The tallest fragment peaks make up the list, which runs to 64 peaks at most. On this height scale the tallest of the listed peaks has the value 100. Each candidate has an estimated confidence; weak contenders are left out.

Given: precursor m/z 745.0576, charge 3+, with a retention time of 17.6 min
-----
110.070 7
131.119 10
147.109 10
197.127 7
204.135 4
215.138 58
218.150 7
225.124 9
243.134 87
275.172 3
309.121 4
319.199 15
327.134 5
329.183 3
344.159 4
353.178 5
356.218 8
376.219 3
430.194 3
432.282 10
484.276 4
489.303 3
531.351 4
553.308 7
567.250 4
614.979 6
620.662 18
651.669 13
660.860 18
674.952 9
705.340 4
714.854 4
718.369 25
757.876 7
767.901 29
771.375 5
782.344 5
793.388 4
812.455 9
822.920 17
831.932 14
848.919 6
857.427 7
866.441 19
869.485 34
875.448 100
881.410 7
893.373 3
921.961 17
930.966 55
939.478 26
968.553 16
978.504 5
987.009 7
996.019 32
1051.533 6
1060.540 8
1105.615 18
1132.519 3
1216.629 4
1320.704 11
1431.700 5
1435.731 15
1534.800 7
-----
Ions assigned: 218.150: y2 | 319.199: y3 | 432.282: y4 | 531.351: y5 | 869.485: y8 | 968.553: y9 | 1105.615: y10 | 553.308: y10(2+) | 1320.704: y12 | 660.860: y12(2+) | 1435.731: y13 | 718.369: y13(2+) | 1534.800: y14 | 767.901: y14(2+) | 831.932: y15(2+) | 875.448: y16(2+) | 939.478: y17(2+) | 996.019: y18(2+) | 1060.540: y19(2+) | 243.134: b2 | 356.218: b3 | 484.276: b4 | 822.920: y15-H2O(2+) | 866.441: y16-H2O(2+) | 930.966: y17-NH3(2+) | 987.009: y18-H2O(2+) | 1051.533: y19-H2O(2+) | 225.124: b2-H2O | 215.138: a2 | 329.183: internal IQS | 344.159: internal QSQ | 430.194: internal SQVD | 110.070: imm(H)
Proposed sequence: LEIQSQVDSQHVGH(+57.02)SVLTAK
Confidence: more likely than not, 75%
Measured neutral mass: 2232.151 Da

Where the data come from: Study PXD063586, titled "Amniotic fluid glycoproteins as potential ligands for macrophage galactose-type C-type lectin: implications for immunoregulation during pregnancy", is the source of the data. Biological source: Homo sapiens. Conditions of this sample: material: amniotic fluid. The sample was digested using trypsin. Spectrometer: Orbitrap Exploris 480.